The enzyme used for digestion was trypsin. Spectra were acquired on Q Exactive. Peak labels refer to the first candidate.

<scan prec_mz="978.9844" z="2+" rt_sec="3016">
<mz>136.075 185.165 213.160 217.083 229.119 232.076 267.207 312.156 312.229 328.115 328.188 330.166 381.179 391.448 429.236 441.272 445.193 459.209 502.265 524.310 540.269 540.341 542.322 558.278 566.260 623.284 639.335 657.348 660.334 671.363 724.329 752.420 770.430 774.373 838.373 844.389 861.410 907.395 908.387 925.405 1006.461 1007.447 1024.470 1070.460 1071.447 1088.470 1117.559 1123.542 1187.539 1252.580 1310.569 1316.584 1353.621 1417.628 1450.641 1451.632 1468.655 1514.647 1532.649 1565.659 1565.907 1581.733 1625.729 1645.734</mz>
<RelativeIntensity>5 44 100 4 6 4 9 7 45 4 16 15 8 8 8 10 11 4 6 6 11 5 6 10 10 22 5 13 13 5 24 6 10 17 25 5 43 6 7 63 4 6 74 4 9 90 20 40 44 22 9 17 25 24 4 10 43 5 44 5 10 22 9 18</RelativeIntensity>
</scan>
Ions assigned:
  381.179 y3 +M(ox)SK
  566.260 y5 +GQ
  623.284 y6 +G
  724.329 y7 +T
  838.373 y8 +N
  925.405 y9 +S
  1088.470 y10 +Y
  1187.539 y11 +V
  1316.584 y12 +E
  1417.628 y13 +T
  1532.649 y14 +D
  1645.734 y15 +L
  213.160 b2 +VL
  312.229 b3 +V
  540.341 b5 +LD
  770.430 b7 +TE
  502.265 y5-CH4SO
  660.334 y7-CH4SO
  774.373 y8-CH4SO
  861.410 y9-CH4SO
  907.395 y9-H2O
  908.387 y9-NH3
  1024.470 y10-CH4SO
  1070.460 y10-H2O
  1071.447 y10-NH3
  1123.542 y11-CH4SO
  1252.580 y12-CH4SO
  1353.621 y13-CH4SO
  1468.655 y14-CH4SO
  1514.647 y14-H2O
  1581.733 y15-CH4SO
  752.420 b7-H2O
  185.165 a2
  217.083 int DT
  229.119 int LD
  312.156 int LDT-H2O
  328.188 int VLD
  330.166 int LDT
  429.236 int VLDT
  441.272 int LVLD
  445.193 int DTEV
  459.209 int LDTE
  136.075 imm(Y)
Shortlist: {"VLVLDTEVYSNTGGQM(ox)SK": 0.99}
Modifications: oxidation on M16
Elemental formula: C83H137N21O31S
Calculated mass: 1955.9510 Da
Error: +1.7 ppm
Explained intensity: 86%
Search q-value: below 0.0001
Precursor neutral mass: 1955.954 Da